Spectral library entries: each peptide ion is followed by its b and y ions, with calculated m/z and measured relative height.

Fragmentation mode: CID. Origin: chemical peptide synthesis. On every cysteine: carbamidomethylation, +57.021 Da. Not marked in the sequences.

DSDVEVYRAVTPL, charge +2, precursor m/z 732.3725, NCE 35
229.1547 37 y2
318.0932 3 b3
328.7081 2 y6^2+
330.2024 57 y3
410.2398 2 y7^2+
417.1616 4 b4
429.2708 4 y4
482.7222 3 b8^2+
500.3079 5 y5
518.2407 4 b9^2+
524.2953 1 y9^2+
546.2042 7 b5
567.7749 3 b10^2+
573.8295 4 y10^2+
618.2988 12 b11^2+
631.3430 13 y11^2+
645.2726 17 b6
656.4090 17 y6
666.8251 18 b12^2+
674.8590 30 y12^2+
808.3359 13 b7
819.4723 16 y7
918.5407 11 y8
964.4371 10 b8
1035.4741 7 b9
1047.5834 10 y9
1134.5426 98 b10
1146.6517 2 y10
1235.5902 100 b11
1261.6787 2 y11

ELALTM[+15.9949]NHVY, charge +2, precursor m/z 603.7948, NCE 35
182.0812 48 y1
243.1339 8 b2
281.1496 19 y2
314.1711 11 b3
390.6709 8 y6^2+
418.2085 7 y3
427.2551 11 b4
447.2129 44 y7^2+
463.7237 13 b8^2+
482.7315 30 y8^2+
513.2579 100 b9^2+
528.3028 5 b5
532.2514 17 y4
539.2735 7 y9^2+
679.2868 25 y5
780.3345 85 y6
789.3811 1 b7
893.4186 17 y7
926.4400 4 b8
964.4557 19 y8
1025.5084 35 b9
1077.5398 2 y9

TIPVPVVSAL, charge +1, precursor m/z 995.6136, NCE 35
389.2395 1 y4
585.3607 42 y6
607.3813 2 b6
706.4498 4 b7
781.4818 100 y8
793.4818 3 b8
864.5189 9 b9

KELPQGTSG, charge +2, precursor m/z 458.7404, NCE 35
163.0713 9 y2
258.1448 3 b2
264.1190 2 y3
321.1405 9 y4
371.2289 95 b3
377.7083 2 b7^2+
421.2243 11 b8^2+
468.2816 4 b4
546.2518 100 y6
596.3402 23 b5
653.3617 3 b6
659.3359 9 y7
754.4094 25 b7

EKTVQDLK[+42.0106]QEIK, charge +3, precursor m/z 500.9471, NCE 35
147.1128 12 y1
258.1448 3 b2
259.1526 6 y4^2+
260.1969 15 y2
344.2054 19 y5^2+
351.1768 1 b6^2+
359.1925 2 b3
389.2395 12 y3
400.7475 27 y6^2+
407.7189 8 b7^2+
458.2609 33 b4
492.7717 14 b8^2+
517.2980 61 y4
522.2902 12 y8^2+
556.8010 5 b9^2+
571.8244 3 y9^2+
586.3195 4 b5
621.3223 17 b10^2+
622.3483 10 y10^2+
677.8643 32 b11^2+
686.3958 2 y11^2+
687.4036 100 y5
701.3464 6 b6
800.4876 6 y6
814.4305 5 b7
915.5146 11 y7
984.5360 1 b8

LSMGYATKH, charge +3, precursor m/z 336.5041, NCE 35
156.0768 14 y1
193.1133 2 y3^2+
201.1234 13 b2
228.6319 2 y4^2+
284.1717 1 y2
310.1635 2 y5^2+
385.2194 3 y3
404.1945 70 y7^2+
426.7178 16 b8^2+
447.7105 100 y8^2+
456.2565 4 y4
676.3413 2 y6

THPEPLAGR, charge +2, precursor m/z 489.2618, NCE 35
239.1139 45 b2
370.2085 3 y7^2+
438.7379 2 y8^2+
465.2092 2 b4
513.3143 4 y5
739.4097 100 y7

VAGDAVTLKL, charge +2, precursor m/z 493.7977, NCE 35
171.1128 30 b2
228.1343 5 b3
287.2021 1 y5^2+
343.1612 31 b4
380.2342 2 y7^2+
408.7449 4 y8^2+
414.1983 30 b5
444.2635 6 y9^2+
474.3286 88 y4
513.2667 48 b6
573.3970 48 y5
644.4341 37 y6
759.4611 9 y7
816.4825 100 y8
887.5197 12 y9

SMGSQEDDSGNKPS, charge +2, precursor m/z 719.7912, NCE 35
203.1026 14 y2
219.0798 2 b2
331.1976 9 y3
363.1333 7 b4
445.2405 9 y4
474.6989 7 y9^2+
491.1919 9 b5
502.2620 24 y5
538.7281 4 y10^2+
582.2442 15 y11^2+
589.2940 48 y6
610.7549 42 y12^2+
618.7435 4 b12^2+
620.2344 14 b6
667.2699 19 b13^2+
704.3210 18 y7
735.2614 1 b7
819.3479 49 y8
850.2883 24 b8
937.3204 15 b9
948.3905 34 y9
994.3419 2 b10
1076.4491 13 y10
1108.3848 11 b11
1163.4811 4 y11
1220.5026 42 y12
1236.4797 100 b12

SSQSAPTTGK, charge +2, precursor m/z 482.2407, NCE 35
147.1128 2 y1
175.0713 7 b2
204.1343 4 y2
252.1448 3 y5^2+
303.1299 6 b3
305.1819 4 y3
390.1619 17 b4
395.2087 100 y8^2+
406.2296 3 y4
438.7247 12 y9^2+
461.1991 37 b5
503.2824 83 y5
558.2518 2 b6
574.3195 34 y6
659.2995 2 b7
661.3515 87 y7
760.3472 2 b8
789.4101 16 y8
817.3687 2 b9

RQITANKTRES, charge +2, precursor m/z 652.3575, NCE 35
285.1670 2 b2
391.1936 3 y3
398.2510 5 b3
453.7356 3 y8^2+
457.2643 3 b8^2+
492.2412 10 y4
499.2987 6 b4
510.2776 2 y9^2+
535.3149 32 b9^2+
570.3358 11 b5
574.3069 5 y10^2+
599.8362 100 b10^2+
620.3362 13 y5
684.3787 10 b6
734.3792 3 y6
812.4737 13 b7
906.4639 13 y8
913.5214 3 b8
1019.5480 11 y9
1147.6066 16 y10

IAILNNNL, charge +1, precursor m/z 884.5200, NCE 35
298.2125 4 b3
360.1878 1 y3
411.2966 10 b4
474.2307 51 y4
525.3395 24 b5
587.3148 100 y5
639.3824 52 b6
700.3988 94 y6
753.4254 90 b7
771.4359 15 y7